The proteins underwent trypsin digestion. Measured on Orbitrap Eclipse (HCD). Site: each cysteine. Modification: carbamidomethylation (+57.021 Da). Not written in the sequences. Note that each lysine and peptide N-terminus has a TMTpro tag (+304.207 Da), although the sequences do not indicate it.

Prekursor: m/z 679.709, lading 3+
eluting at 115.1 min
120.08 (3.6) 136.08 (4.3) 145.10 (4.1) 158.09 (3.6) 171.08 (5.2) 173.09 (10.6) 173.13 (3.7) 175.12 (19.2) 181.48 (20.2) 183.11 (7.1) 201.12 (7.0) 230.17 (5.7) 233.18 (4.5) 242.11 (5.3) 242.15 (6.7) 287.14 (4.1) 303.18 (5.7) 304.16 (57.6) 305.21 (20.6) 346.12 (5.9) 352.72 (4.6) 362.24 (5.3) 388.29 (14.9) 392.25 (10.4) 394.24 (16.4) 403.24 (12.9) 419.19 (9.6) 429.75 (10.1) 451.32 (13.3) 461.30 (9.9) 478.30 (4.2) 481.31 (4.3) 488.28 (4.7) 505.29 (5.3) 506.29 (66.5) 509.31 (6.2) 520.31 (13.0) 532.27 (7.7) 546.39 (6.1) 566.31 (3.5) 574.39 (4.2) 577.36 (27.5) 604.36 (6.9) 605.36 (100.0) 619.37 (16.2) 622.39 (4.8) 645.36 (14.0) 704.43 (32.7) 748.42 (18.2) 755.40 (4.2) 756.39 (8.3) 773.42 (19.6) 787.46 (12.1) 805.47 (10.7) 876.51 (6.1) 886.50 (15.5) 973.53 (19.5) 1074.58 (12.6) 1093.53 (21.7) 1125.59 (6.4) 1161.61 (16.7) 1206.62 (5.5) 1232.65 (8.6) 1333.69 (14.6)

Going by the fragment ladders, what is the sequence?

Taking the precursor at m/z 679.709 with its charge of 3+, we get a neutral mass of 2036.105 Da.

From the C-terminus, the y series, with water plus one proton (19.018) as its origin:
y1 175.12: +156.10 = R
y2 304.16: +129.04 = E
y3 419.19: +115.03 = D
y4 532.27: +113.08 = L/I
y5 645.36: +113.09 = L/I
y6 773.42: +128.06 = Q
y7 886.50: +113.08 = L/I
y8 973.53: +87.03 = S
y9 1074.58: +101.05 = T
y10 1161.61: +87.03 = S
y11 1232.65: +71.04 = A
y12 1333.69: +101.04 = T
Last y -> MH+ (whole peptide): 703.42 = a stretch of undetermined residues

b ions in order from the N-terminus, measured from a proton (1.007):
b1 392.25: +391.24 = S with the terminal +304.21
b2 506.29: +114.04 = N
b3 605.36: +99.07 = V
b4 704.43: +99.07 = V
b5 805.47: +101.04 = T
b6 876.51: +71.04 = A

SNVVTASTSIQLLDER matches; calculated mass 2036.107 Da. Caveat: nothing in these steps tells L from I.

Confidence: high, 99%
Peaks accounted for:
internal TA-28 145.10
y1-17 158.09
internal TA 173.09
internal VT-28 173.13
y1 175.12
internal VT-18 183.11
internal VT 201.12
internal IQ 242.15
y2-17 287.14
y2 304.16
whole tag 305.21
b1 392.25
y3 419.19
a2 478.30
b2-18 488.28
b2 506.29
y4 532.27
a3 577.36
b3 605.36
y5 645.36
b4 704.43
y6-18 755.40
y6-17 756.39
y6 773.42
b5-18 787.46
b5 805.47
b6 876.51
y7 886.50
y8 973.53
y9 1074.58
y10 1161.61
y11 1232.65
y12 1333.69